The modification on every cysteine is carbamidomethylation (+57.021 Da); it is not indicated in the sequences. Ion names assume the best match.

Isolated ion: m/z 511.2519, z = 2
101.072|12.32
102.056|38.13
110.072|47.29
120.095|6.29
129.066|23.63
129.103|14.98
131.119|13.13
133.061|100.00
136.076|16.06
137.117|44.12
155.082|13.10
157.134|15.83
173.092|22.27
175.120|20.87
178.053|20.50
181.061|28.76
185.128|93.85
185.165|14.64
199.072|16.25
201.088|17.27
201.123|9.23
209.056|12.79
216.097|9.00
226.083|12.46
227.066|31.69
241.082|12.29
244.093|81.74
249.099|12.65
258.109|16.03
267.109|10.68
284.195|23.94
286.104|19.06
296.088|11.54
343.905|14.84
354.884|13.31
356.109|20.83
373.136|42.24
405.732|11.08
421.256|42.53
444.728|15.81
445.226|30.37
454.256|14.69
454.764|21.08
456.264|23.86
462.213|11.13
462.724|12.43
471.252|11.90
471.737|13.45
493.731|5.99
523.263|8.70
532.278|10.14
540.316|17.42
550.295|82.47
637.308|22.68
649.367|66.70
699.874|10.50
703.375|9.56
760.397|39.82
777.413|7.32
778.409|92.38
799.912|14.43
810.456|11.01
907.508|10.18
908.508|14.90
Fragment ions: y1 +R[Label:13C(6)15N(4)] at 185.128, y2 +V at 284.195, y3 +H at 421.256, y4 +E at 550.295, y5 +V at 649.367, y6 +E at 778.409, b2 +DQ at 244.093, b3 +E at 373.136, y6-H2O at 760.397, y7-H2O++ at 444.728, y7-NH3++ at 445.226, b2-H2O at 226.083, b2-NH3 at 227.066, b3-NH3 at 356.109, a2 at 216.097, internal-EH-H2O at 249.099, internal-QE at 258.109, internal-EH at 267.109, immonium Q at 101.072, immonium E at 102.056, immonium H at 110.072
Possible sequences:
1. DQEVEHVR[Label:13C(6)15N(4)] - 99%
Chemical formula: C35[13C]6H66N10[15N]4O16
Measured neutral mass: 1020.489 Da
Order taken from the database: D1-Q2

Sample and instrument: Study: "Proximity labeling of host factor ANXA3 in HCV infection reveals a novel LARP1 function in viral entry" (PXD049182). The sample: organism: Homo sapiens; hepatitis C virus; strain: Huh7.5; material: cell lysate streptavidin pull-down; extract: biotinylated proteins, streptavidin enrichment, in-gel trypsin digest. Cleavage enzyme: trypsin. Measured on Q Exactive (HCD).